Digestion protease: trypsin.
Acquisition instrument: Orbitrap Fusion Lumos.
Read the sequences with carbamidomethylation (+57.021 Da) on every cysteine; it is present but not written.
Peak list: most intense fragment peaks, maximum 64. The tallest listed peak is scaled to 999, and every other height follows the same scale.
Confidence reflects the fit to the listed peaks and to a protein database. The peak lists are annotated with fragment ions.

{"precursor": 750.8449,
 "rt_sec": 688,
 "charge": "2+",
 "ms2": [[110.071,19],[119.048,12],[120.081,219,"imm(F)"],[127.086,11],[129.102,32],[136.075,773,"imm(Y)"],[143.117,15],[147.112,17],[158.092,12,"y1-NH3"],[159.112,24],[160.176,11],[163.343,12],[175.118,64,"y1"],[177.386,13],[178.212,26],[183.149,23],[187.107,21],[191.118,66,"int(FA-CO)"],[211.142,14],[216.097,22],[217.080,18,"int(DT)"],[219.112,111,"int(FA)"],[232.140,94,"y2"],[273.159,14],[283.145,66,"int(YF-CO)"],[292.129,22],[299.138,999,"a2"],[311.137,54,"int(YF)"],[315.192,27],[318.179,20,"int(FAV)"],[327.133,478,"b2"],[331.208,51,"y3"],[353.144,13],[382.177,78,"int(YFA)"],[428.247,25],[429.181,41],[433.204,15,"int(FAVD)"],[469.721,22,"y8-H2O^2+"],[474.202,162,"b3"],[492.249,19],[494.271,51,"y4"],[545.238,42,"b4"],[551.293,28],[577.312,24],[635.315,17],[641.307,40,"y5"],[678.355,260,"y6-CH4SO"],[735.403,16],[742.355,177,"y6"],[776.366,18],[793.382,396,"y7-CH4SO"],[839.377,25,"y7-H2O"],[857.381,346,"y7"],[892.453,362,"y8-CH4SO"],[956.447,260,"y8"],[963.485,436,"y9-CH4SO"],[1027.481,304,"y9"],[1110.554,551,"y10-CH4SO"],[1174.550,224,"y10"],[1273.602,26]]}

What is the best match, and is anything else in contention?
YYFAVDTM[Oxidation]YVGR 99%

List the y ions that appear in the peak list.
y1, y2, y3, y4, y5, y6, y7, y8, y9 and y10.